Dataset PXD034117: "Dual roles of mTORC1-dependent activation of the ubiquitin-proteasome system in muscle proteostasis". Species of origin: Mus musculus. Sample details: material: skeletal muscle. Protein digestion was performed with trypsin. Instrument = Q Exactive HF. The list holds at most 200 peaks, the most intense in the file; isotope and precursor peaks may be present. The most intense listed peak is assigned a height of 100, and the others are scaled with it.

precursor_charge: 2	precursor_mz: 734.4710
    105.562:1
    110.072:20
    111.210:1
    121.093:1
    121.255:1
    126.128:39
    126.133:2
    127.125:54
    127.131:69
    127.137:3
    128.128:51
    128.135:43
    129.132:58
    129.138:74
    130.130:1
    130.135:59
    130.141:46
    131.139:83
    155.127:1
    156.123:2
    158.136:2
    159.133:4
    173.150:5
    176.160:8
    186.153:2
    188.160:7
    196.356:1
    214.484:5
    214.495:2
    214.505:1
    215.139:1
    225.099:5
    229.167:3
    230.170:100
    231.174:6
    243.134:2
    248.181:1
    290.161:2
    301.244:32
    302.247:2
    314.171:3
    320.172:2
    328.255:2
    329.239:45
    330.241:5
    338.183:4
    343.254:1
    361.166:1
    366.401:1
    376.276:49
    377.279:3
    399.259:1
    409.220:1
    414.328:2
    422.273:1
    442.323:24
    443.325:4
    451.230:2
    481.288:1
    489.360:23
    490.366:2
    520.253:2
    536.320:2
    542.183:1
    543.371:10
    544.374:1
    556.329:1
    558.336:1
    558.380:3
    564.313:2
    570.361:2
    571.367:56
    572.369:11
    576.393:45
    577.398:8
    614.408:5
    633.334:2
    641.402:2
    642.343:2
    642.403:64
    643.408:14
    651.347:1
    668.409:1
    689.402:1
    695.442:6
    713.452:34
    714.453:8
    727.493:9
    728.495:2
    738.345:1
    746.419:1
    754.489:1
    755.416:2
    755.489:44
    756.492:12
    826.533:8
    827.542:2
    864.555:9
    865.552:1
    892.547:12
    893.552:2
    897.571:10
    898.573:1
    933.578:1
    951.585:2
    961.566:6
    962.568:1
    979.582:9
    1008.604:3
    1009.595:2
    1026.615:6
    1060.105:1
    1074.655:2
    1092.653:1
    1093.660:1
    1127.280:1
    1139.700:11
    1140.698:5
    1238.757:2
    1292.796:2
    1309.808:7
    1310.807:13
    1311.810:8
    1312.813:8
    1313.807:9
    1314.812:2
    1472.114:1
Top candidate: (+229.16)-VLEALHSIK(+229.16)
Confidence in the match: 99%
Chemical formula: C62[13C]8H120N14[15N]2O17
Error: +3.3 ppm
Explained intensity: 90%
Cleavages seen: 8 of 8
Stretches of unproven order: none
Annotation:
110.072,immonium H
126.128,reporter ion
126.133,reporter ion
127.125,reporter ion
127.131,reporter ion
127.137,reporter ion
128.128,reporter ion
128.135,reporter ion
129.132,reporter ion
129.138,reporter ion
130.130,reporter ion
130.135,reporter ion
130.141,reporter ion
131.139,reporter ion
215.139,int. LE-CO
225.099,int. HS
230.170,whole tag
231.174,whole tag 13C
243.134,int. LE
301.244,a1
302.247,a1 13C
314.171,int. LEA
320.172,int. LHS-H2O
329.239,b1
330.241,b1 13C
338.183,int. LHS
376.276,y1
377.279,y1 13C
409.220,int. ALHS
414.328,a2
442.323,b2
443.325,b2 13C
451.230,int. EALH
481.288,b7-H2O++
489.360,y2
490.366,y2 13C
543.371,a3
544.374,a3 13C
558.380,y3-H2O
571.367,b3
572.369,b3 13C
576.393,y3
577.398,y3 13C
614.408,a4
642.403,b4
643.408,b4 13C
695.442,y4-H2O
713.452,y4
714.453,y4 13C
727.493,a5
728.495,a5 13C
755.489,b5
756.492,b5 13C
826.533,y5
827.542,y5 13C
864.555,a6
865.552,a6 13C
892.547,b6
893.552,b6 13C
897.571,y6
898.573,y6 13C
951.585,a7
961.566,b7-H2O
962.568,b7-H2O 13C
979.582,b7
1008.604,y7-H2O
1009.595,y7-NH3
1026.615,y7
1074.655,b8-H2O
1092.653,b8
1093.660,b8 13C
1139.700,y8
1140.698,y8 13C